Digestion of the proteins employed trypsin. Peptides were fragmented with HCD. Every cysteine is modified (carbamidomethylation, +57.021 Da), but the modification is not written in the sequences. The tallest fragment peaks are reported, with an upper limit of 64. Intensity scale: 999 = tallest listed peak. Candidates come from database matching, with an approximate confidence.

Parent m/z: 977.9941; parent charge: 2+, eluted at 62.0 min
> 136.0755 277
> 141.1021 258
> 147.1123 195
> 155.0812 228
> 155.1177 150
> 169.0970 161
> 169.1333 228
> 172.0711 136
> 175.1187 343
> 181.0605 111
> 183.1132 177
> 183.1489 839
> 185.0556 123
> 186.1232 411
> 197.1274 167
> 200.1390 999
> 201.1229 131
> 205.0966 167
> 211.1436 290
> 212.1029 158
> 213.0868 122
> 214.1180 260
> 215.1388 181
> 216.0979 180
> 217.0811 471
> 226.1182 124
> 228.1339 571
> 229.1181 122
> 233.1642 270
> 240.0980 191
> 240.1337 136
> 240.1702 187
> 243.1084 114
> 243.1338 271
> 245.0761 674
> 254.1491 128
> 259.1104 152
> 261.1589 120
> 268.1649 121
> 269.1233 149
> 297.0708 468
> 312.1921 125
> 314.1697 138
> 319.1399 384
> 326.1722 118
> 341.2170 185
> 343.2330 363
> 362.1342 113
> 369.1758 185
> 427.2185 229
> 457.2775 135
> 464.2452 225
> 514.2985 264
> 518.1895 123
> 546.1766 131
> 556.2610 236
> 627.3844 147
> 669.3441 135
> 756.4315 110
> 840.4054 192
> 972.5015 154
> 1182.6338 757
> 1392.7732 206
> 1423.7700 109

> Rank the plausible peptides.
DEFGNPIPLTDELGNPVK - 99%

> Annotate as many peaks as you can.
y1 147.1123; y3 343.2330; y4 457.2775; y5 514.2985; y6 627.3844; y7 756.4315; y9 972.5015; y11 1182.6338; y13 1392.7732; b2 245.0761; b5-NH3 546.1766; a2 217.0811; GNP internal 269.1233; PLT internal 312.1921; FGN internal 319.1399; PLTD internal 427.2185; PLTDE internal 556.2610; PLTDEL internal 669.3441